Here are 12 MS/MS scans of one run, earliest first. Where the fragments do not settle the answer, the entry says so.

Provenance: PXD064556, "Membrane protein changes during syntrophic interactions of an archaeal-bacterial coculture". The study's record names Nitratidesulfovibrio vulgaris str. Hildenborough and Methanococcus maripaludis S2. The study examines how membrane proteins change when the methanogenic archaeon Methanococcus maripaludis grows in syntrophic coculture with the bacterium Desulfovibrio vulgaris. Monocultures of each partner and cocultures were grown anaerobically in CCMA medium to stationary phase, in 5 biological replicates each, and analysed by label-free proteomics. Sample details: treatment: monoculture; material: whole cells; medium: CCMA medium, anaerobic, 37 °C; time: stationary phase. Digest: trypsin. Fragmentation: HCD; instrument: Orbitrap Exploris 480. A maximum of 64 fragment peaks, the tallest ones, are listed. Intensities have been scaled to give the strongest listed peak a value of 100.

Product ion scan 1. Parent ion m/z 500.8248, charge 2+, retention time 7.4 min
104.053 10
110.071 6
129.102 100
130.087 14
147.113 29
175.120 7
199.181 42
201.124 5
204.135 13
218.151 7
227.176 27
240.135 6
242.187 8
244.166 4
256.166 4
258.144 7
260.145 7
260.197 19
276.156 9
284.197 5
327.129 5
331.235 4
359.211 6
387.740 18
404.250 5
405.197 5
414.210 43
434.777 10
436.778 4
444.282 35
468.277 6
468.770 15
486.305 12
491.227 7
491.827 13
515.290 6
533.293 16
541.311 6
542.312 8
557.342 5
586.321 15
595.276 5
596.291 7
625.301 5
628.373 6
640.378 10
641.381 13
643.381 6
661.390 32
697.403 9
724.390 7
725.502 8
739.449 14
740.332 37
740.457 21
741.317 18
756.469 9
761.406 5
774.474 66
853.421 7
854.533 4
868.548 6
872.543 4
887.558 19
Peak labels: 147.113 [y1 +K], 276.156 [y2 +E], 405.197 [y3 +E], 533.293 [y4 +K], 661.390 [y5 +K], 774.474 [y6 +I], 387.740 [y6²⁺], 887.558 [y7 +L], 444.282 [y7²⁺], 227.176 [b2 +IL], 854.533 [b7], 129.102 [y1-H2O], 130.087 [y1-NH3], 258.144 [y2-H2O], 643.381 [y5-H2O], 756.469 [y6-H2O], 199.181 [a2], 242.187 [internal IK]
ID: ILIKKEEK, probability 99%
Mods: none; Cleavages seen: 7 of 7; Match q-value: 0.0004
Likely also present: MKVVHTVGK/2 at m/z 499.80, with 204.135 [y2], 260.145 [b2], 359.211 [b3], 404.250 [y4], 541.311 [y5], 640.378 [y6], 739.449 [y7]

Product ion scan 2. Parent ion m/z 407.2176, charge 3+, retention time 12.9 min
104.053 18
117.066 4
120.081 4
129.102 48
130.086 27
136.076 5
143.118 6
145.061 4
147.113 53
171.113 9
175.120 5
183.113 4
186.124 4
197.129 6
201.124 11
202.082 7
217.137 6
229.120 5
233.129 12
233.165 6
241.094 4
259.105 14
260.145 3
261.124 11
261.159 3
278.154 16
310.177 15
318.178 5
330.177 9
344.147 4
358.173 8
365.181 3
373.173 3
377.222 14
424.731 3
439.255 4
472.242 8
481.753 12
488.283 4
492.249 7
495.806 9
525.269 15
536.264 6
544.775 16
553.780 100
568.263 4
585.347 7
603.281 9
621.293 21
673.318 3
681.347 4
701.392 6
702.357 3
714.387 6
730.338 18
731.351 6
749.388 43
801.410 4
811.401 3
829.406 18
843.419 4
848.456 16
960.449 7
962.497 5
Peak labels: 147.113 [y1 +K], 278.154 [y2 +M], 377.222 [y3 +V], 492.249 [y4 +D], 621.293 [y5 +E], 749.388 [y6 +K], 848.456 [y7 +V], 424.731 [y7²⁺], 962.497 [y8 +N], 481.753 [y8²⁺], 525.269 [y9²⁺ +S], 553.780 [y10²⁺ +G], 171.113 [b2 +LG], 843.419 [b8], 129.102 [y1-H2O], 130.086 [y1-NH3], 260.145 [y2-H2O], 261.124 [y2-NH3], 603.281 [y5-H2O], 544.775 [y10-H2O²⁺], 143.118 [a2], 117.066 [internal GS-CO], 145.061 [internal GS], 202.082 [internal SN], 241.094 [internal GSN-H2O], 259.105 [internal GSN], 344.147 [internal EDV], 358.173 [internal GSNV], 373.173 [internal KED], 472.242 [internal VKED], 104.053 [Imm-M]
ID: LGSNVKEDVMK, probability 99%
Mods: none; Cleavages seen: 10 of 10; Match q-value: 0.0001

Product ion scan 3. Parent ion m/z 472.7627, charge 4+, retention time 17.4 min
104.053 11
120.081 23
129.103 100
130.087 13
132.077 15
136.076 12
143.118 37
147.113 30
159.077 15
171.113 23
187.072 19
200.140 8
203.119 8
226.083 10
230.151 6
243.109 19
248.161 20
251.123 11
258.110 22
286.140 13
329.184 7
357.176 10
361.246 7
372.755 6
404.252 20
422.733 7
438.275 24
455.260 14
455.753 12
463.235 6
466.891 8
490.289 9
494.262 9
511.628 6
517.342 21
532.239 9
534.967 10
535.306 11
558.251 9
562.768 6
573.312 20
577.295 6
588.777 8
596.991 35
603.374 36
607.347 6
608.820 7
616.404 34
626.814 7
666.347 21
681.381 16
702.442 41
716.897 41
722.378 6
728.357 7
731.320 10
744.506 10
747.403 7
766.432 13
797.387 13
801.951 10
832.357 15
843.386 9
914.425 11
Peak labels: 147.113 [y1 +K], 248.161 [y2 +T], 404.252 [y4 +GV], 616.404 [y6 +VI], 744.506 [y7 +K], 372.755 [y7²⁺], 438.275 [y8²⁺ +M], 681.381 [y12²⁺], 716.897 [y13²⁺ +A], 766.432 [y14²⁺ +V], 801.951 [y15²⁺ +A], 534.967 [y15³⁺], 573.312 [y16³⁺ +D], 596.991 [y17³⁺ +A], 171.113 [b2 +VA], 286.140 [b3 +D], 357.176 [b4 +A], 129.103 [y1-H2O], 130.087 [y1-NH3], 230.151 [y2-H2O], 608.820 [y11-NH3²⁺], 143.118 [a2], 329.184 [a4], 159.077 [internal AD-CO], 187.072 [internal AD], 200.140 [internal AK], 258.110 [internal ADA], 104.053 [Imm-M], 535.306 [y15³⁺+i]
ID: VADAVAKQDDMKVIGVTK, probability 99%
Mods: none; Cleavages seen: 12 of 17; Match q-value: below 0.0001

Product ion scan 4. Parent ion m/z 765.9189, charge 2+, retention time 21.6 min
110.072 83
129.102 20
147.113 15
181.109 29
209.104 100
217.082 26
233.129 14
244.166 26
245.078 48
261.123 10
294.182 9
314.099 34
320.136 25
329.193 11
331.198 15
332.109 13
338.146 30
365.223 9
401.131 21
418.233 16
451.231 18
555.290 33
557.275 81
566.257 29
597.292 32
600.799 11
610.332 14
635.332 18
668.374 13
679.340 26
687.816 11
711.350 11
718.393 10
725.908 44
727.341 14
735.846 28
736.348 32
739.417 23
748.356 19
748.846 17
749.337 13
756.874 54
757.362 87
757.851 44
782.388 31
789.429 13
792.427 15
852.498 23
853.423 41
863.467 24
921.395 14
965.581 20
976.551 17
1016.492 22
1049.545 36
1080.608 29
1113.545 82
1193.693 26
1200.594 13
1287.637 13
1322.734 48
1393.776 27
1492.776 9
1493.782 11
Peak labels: 147.113 [y1 +K], 244.166 [y2 +P], 331.198 [y3 +S], 418.233 [y4 +S], 555.290 [y5 +H], 668.374 [y6 +I], 739.417 [y7 +A], 852.498 [y8 +I], 965.581 [y9 +I], 1080.608 [y10 +D], 1193.693 [y11 +L], 1322.734 [y12 +E], 1393.776 [y13 +A], 209.104 [b2 +HA], 338.146 [b3 +E], 451.231 [b4 +L], 566.257 [b5 +D], 679.340 [b6 +I], 792.427 [b7 +I], 863.467 [b8 +A], 976.551 [b9 +I], 129.102 [y1-H2O], 320.136 [b3-H2O], 635.332 [b12-H2O²⁺], 181.109 [a2], 110.072 [Imm-H]
ID: HAELDIIAIHSSPK, probability 99%
Mods: none; Cleavages seen: 13 of 13; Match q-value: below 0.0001
Likely also present: DESSPYAAM[Oxidation]QAAFK/2 at m/z 766.34, with 245.078 [b2], 294.182 [y2], 332.109 [b3], 711.350 [y6], 782.388 [y7], 853.423 [y8], 1016.492 [y9], 1113.545 [y10]

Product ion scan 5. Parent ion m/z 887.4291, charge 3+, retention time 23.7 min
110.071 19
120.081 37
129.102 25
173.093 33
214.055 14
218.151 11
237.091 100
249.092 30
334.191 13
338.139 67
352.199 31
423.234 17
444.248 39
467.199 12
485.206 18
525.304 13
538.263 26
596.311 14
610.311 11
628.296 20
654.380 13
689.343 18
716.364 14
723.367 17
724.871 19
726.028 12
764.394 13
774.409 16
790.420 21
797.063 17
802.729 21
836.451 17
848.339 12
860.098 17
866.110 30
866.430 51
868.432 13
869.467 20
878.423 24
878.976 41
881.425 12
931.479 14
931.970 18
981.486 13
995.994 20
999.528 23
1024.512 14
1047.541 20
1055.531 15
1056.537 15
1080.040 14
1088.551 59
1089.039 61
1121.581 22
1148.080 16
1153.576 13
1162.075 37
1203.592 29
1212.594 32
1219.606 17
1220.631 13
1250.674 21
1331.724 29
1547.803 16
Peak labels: 237.091 [y2 +M[Oxidation]A], 338.139 [y3 +T], 485.206 [y4 +F], 352.199 [b3 +ITH], 423.234 [b4 +A], 538.263 [b5 +D], 723.367 [b7 +GK], 999.528 [b9 +YL], 1056.537 [b10 +G], 1219.606 [b11 +Y], 610.311 [b11²⁺], 689.343 [b13²⁺ +GT], 724.871 [b14²⁺ +A], 1547.803 [b15 +V], 774.409 [b15²⁺], 931.479 [b18²⁺ +KAD], 995.994 [b19²⁺ +E], 1024.512 [b20²⁺ +G], 1088.551 [b21²⁺ +Q], 1162.075 [b22²⁺ +F], 1212.594 [b23²⁺ +T], 173.093 [y2-CH4SO], 467.199 [y4-H2O], 334.191 [b3-H2O], 868.432 [b8-H2O], 1080.040 [b21-NH3²⁺], 1153.576 [b22-NH3²⁺], 1203.592 [b23-H2O²⁺], 881.425 [precursor-H2O³⁺], 249.092 [internal TM[Oxidation]], 110.071 [Imm-H], 120.081 [Imm-F]
ID: ITHADGKYLGYGTAVKADEGQFTM[Oxidation]A, probability 99%
Mods: oxidation on M24; Cleavages seen: 16 of 24; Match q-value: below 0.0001

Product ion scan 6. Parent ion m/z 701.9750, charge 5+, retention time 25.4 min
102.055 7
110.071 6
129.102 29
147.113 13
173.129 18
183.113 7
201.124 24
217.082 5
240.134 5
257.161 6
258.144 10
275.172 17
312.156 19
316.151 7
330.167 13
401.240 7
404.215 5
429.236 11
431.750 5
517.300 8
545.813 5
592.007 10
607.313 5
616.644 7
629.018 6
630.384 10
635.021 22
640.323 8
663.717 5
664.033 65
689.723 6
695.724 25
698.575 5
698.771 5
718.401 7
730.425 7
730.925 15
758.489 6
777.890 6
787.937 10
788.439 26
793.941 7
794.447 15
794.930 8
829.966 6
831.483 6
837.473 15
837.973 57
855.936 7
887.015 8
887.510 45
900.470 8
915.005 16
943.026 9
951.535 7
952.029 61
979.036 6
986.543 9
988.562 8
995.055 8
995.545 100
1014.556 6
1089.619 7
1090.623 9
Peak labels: 147.113 [y1 +K], 718.401 [y6], 831.483 [y7 +I], 794.447 [y14²⁺], 829.966 [y15²⁺ +A], 431.750 [b7²⁺], 777.890 [b14²⁺], 855.936 [b16²⁺ +VG], 616.644 [b17³⁺ +H], 640.323 [b18³⁺ +A], 129.102 [y1-H2O], 258.144 [y2-H2O], 698.575 [precursor-NH3⁵⁺], 102.055 [Imm-E], 110.071 [Imm-H], 698.771 [precursor-NH3⁵⁺+i]
ID: KRTEIPHANDTSFGVGHAPLSTTEKIVLETEK, probability 90%
Mods: none; Cleavages seen: 8 of 31; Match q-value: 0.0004

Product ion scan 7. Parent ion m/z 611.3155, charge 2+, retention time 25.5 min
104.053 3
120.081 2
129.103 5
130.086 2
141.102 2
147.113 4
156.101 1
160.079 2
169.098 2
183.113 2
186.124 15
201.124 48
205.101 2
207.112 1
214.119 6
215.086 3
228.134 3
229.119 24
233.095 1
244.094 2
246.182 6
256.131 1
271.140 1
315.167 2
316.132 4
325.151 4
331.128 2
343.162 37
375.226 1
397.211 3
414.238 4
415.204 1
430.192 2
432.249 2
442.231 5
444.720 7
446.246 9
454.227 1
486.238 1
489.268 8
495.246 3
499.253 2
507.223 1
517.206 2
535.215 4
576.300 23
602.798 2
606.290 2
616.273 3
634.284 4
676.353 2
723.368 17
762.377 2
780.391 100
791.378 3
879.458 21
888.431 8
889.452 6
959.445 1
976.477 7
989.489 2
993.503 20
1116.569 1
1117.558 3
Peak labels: 147.113 [y1 +K], 246.182 [y2 +V], 375.226 [y3 +E], 432.249 [y4 +G], 489.268 [y5 +G], 576.300 [y6 +S], 723.368 [y7 +F], 780.391 [y8 +G], 879.458 [y9 +V], 993.503 [y10 +N], 229.119 [b2 +DL], 343.162 [b3 +N], 442.231 [b4 +V], 499.253 [b5 +G], 129.103 [y1-H2O], 130.086 [y1-NH3], 414.238 [y4-H2O], 762.377 [y8-H2O], 976.477 [y10-NH3], 325.151 [b3-H2O], 201.124 [a2], 315.167 [a3], 602.798 [precursor-NH3²⁺], 186.124 [internal NV-CO], 214.119 [internal NV], 228.134 [internal LN], 244.094 [internal GGE], 271.140 [internal NVG], 331.128 [internal SGGE], 120.081 [Imm-F]
ID: DLNVGFSGGEVK, probability 90%
Mods: none; Cleavages seen: 10 of 11; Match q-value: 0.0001
Likely also present: MTTPDMVPAMK/2 at m/z 611.29, with 233.095 [b2], 446.246 [y4], 676.353 [y6], 791.378 [y7], 888.431 [y8]

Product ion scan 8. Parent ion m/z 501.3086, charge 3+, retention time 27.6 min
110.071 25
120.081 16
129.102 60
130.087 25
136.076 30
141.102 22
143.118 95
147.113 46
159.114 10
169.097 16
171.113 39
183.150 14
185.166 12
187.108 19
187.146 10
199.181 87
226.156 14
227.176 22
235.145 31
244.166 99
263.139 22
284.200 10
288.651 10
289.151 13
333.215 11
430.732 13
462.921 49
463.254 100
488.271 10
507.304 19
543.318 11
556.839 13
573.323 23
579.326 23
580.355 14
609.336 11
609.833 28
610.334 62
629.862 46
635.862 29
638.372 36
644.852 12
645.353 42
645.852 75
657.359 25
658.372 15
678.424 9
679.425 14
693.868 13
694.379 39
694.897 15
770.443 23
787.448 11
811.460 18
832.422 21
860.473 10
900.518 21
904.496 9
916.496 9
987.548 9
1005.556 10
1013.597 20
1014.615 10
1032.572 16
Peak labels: 147.113 [y1 +K], 244.166 [y2 +P], 658.372 [y6], 900.518 [y8 +NK], 1013.597 [y9 +I], 507.304 [y9²⁺], 556.839 [y10²⁺ +V], 638.372 [y11²⁺ +Y], 227.176 [b2 +LI], 129.102 [y1-H2O], 130.087 [y1-NH3], 226.156 [y2-H2O], 199.181 [a2], 136.076 [Imm-Y]
ID: LIYVINKSDLVPK, probability 99%
Mods: none; Cleavages seen: 7 of 12; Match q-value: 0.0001

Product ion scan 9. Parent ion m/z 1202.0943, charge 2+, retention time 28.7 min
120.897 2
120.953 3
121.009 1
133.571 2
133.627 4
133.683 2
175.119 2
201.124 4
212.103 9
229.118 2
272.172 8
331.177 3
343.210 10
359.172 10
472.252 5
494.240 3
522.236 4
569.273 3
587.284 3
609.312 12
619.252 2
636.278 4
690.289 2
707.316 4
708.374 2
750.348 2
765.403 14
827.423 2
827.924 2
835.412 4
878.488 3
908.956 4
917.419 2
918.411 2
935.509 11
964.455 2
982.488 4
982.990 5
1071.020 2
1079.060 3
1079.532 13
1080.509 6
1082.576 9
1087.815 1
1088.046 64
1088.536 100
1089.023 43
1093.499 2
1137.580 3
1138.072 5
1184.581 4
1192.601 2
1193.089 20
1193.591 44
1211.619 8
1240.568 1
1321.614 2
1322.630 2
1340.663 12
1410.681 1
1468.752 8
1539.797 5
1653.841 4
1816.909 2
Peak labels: 175.119 [y1 +R], 272.172 [y2 +P], 343.210 [y3 +A], 472.252 [y4 +E], 609.312 [y5 +H], 708.374 [y6 +V], 765.403 [y7 +G], 878.488 [y8 +I], 935.509 [y9 +G], 1082.576 [y10 +F], 1211.619 [y11 +E], 1340.663 [y12 +E], 1468.752 [y13 +K], 1539.797 [y14 +A], 1653.841 [y15 +N], 827.423 [y15²⁺], 1816.909 [y16 +Y], 908.956 [y16²⁺], 982.488 [y17²⁺ +F], 1088.046 [y19²⁺ +PN], 1137.580 [y20²⁺ +V], 229.118 [b2 +EV], 587.284 [b5 +PNF], 750.348 [b6 +Y], 1321.614 [b11], 1079.532 [y19-NH3²⁺], 569.273 [b5-H2O], 917.419 [b8-H2O], 201.124 [a2], 1193.089 [precursor-H2O²⁺], 1193.591 [precursor-NH3²⁺], 212.103 [internal PN], 359.172 [internal PNF], 522.236 [internal PNFY], 636.278 [internal PNFYN], 707.316 [internal PNFYNA], 827.924 [y15²⁺+i], 982.990 [y17²⁺+i], 1138.072 [y20²⁺+i]
ID: EVPNFYNAKEEFGIGVHEAPR, probability 99%
Mods: none; Cleavages seen: 19 of 20; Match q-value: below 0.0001

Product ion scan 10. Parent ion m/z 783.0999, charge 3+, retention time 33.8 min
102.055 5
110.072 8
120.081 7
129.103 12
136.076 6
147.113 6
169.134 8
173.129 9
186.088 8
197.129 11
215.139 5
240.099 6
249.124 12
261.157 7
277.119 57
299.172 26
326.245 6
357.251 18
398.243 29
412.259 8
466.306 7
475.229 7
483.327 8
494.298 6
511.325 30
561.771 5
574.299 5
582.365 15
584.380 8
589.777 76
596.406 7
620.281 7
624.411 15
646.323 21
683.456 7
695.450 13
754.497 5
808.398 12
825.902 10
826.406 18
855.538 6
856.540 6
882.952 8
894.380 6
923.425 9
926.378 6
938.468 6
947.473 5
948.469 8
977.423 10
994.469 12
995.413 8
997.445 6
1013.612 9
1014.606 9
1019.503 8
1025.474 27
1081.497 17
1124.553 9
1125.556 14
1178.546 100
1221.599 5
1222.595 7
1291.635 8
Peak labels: 147.113 [y1 +K], 357.251 [y3 +PI], 584.380 [y6 +GGI], 683.456 [y7 +V], 754.497 [y8 +A], 855.538 [y9 +T], 1013.612 [y11 +SA], 1025.474 [b10], 561.771 [b11²⁺ +P], 1221.599 [b12 +V], 129.103 [y1-H2O], 102.055 [Imm-E], 110.072 [Imm-H], 1222.595 [b12+i]
ID: IVGEHGDSMVPVISATAVGGIPIK, probability 90%
Mods: none; Cleavages seen: 10 of 23; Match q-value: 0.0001

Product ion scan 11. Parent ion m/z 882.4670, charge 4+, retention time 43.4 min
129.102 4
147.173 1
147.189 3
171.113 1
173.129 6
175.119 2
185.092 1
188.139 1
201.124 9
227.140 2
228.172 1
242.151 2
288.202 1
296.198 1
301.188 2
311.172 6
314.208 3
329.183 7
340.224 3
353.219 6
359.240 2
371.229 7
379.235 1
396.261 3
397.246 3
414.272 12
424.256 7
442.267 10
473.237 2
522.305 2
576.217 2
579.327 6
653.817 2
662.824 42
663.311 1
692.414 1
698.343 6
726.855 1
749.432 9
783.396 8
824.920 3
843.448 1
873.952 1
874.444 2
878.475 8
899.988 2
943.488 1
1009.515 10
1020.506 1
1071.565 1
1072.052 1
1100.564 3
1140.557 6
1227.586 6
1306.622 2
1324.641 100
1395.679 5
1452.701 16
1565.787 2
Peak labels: 473.237 [y5], 843.448 [y16²⁺], 899.988 [y17²⁺ +I], 1071.565 [y20²⁺ +DEV], 1100.564 [y30³⁺], 228.172 [b2 +VK], 129.102 [y1-H2O], 227.140 [b4-NH3²⁺]
ID: VKLEMVVDDKDIDEVITIIRENAETGKPGDGK, probability 60%

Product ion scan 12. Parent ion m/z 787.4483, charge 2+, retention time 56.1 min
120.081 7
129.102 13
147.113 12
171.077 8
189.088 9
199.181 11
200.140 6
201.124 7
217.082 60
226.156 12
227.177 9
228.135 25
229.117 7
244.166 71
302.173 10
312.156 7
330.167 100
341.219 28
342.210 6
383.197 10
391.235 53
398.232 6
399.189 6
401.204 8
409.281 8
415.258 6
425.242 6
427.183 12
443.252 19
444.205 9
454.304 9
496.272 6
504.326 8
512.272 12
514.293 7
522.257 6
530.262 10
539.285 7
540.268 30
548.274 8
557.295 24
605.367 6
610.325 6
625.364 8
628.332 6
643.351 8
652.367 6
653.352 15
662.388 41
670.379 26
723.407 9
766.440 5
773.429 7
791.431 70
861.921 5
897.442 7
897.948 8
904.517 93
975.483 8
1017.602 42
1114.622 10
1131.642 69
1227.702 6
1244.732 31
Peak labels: 147.113 [y1 +K], 244.166 [y2 +P], 391.235 [y3 +F], 605.367 [y5 +TI], 662.388 [y6 +G], 791.431 [y7 +E], 904.517 [y8 +I], 1017.602 [y9 +L], 1131.642 [y10 +N], 1244.732 [y11 +L], 217.082 [b2 +TD], 330.167 [b3 +I], 443.252 [b4 +L], 557.295 [b5 +N], 670.379 [b6 +L], 129.102 [y1-H2O], 226.156 [y2-H2O], 1114.622 [y10-NH3], 1227.702 [y11-NH3], 312.156 [b3-H2O], 425.242 [b4-H2O], 539.285 [b5-H2O], 540.268 [b5-NH3], 652.367 [b6-H2O], 653.352 [b6-NH3], 766.440 [b7-NH3], 189.088 [a2], 302.173 [a3], 415.258 [a4], 199.181 [internal IL-CO], 200.140 [internal LN-CO], 201.124 [internal DI-CO], 227.177 [internal IL], 228.135 [internal LN], 229.117 [internal DI], 341.219 [internal ILN], 401.204 [internal IEGT], 454.304 [internal ILNL], 120.081 [Imm-F]
ID: TDILNLIEGTIFPK, probability 99%
Mods: none; Cleavages seen: 11 of 13; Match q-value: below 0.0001